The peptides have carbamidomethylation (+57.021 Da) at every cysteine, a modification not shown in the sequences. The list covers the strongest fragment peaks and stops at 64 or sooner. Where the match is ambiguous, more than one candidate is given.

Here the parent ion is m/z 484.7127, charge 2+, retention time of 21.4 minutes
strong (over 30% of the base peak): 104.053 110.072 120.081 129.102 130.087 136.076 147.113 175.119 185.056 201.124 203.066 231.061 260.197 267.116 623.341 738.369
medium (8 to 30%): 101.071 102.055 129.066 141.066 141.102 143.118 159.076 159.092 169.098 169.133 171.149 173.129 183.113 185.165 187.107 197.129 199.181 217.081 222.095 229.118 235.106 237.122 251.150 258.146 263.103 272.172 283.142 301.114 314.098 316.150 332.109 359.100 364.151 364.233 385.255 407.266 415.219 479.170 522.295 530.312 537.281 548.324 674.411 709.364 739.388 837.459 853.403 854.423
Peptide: DDDTDFLK
Estimated probability: 0.99
Mods: none | Precursor error: -2.7 ppm | Explained intensity: 40% | Bonds covered: 6 of 7 | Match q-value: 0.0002 | Protein: Clathrin light chain (CLC1, P17891) | Taxon: Saccharomyces cerevisiae | Stretches of unproven order: none
Peak assignments:
147.11,y1
260.20,y2
407.27,y3
522.30,y4
623.34,y5
738.37,y6
231.06,b2
129.10,y1-H2O
130.09,y1-NH3
203.07,a2
314.10,DDT-H2O internal
332.11,DDT internal
364.15,TDF internal
120.08,imm F

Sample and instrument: In terms of species, the sample is from Saccharomyces cerevisiae. Enzymatic digestion was performed using trypsin. How were the spectra acquired? On Q Exactive HF, using HCD.